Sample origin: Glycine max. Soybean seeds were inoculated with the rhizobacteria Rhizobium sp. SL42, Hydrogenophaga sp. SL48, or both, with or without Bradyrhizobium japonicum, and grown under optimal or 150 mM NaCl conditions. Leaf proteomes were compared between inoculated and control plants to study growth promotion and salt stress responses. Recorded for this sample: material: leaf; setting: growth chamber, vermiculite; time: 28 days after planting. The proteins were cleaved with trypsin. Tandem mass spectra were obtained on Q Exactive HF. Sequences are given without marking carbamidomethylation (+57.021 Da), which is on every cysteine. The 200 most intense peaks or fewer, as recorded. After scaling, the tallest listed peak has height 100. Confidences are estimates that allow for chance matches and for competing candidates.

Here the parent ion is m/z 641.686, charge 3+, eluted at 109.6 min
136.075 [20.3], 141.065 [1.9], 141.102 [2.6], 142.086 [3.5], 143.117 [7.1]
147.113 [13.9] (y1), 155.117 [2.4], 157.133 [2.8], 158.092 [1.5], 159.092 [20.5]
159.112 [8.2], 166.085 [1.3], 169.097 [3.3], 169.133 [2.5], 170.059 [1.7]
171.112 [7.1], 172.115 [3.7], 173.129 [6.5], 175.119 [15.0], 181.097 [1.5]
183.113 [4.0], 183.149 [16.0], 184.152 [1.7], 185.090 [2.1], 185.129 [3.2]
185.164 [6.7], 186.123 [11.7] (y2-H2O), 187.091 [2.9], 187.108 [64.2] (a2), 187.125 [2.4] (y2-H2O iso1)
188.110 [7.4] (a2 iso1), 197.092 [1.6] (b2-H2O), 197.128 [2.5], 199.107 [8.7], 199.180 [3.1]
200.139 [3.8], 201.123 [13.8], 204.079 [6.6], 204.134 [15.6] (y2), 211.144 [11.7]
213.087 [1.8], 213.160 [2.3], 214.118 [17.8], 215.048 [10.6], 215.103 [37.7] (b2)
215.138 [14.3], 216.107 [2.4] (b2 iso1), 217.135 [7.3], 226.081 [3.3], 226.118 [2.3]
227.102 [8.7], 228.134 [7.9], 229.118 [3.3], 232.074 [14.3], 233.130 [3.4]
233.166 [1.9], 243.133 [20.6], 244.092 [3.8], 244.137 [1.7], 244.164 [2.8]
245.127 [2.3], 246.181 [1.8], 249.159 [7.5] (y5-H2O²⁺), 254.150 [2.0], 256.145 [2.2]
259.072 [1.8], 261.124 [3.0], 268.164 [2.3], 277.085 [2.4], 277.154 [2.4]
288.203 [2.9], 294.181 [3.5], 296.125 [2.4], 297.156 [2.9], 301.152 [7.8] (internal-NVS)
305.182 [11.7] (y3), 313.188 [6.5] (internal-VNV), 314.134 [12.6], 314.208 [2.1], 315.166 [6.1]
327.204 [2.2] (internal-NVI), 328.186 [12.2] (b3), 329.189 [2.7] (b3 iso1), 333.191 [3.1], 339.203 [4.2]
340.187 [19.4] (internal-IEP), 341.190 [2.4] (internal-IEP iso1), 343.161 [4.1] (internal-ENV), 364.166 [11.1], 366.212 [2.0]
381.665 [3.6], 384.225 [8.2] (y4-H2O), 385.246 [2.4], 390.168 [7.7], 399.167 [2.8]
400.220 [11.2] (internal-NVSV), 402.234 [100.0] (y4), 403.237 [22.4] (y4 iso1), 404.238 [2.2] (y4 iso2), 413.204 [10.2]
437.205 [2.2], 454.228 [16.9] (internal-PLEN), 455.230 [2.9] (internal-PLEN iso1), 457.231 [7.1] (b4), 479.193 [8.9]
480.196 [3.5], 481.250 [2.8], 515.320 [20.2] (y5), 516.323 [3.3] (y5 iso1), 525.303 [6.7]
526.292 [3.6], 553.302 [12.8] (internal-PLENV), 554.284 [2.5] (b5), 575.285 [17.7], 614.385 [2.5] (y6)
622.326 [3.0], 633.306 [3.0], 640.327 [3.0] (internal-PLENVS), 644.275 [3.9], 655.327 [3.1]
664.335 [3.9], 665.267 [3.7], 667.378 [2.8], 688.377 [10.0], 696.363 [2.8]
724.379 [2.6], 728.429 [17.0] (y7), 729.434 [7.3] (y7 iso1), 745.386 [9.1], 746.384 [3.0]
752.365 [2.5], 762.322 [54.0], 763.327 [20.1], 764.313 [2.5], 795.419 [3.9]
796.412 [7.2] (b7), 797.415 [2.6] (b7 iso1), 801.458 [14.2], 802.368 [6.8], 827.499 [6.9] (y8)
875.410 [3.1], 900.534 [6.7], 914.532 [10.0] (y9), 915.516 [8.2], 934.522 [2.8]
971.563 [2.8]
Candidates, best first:
1) DVIEPLENVSVNVIPTGK, probability 99%
Theoretical neutral mass: 1922.0361 Da
Share of listed intensity explained: 43%
Bond coverage: 14 of 17
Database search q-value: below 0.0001
Precursor neutral mass: 1922.036 Da
Residues whose order the peaks leave open: D1-V2, L6-E7, N8-V9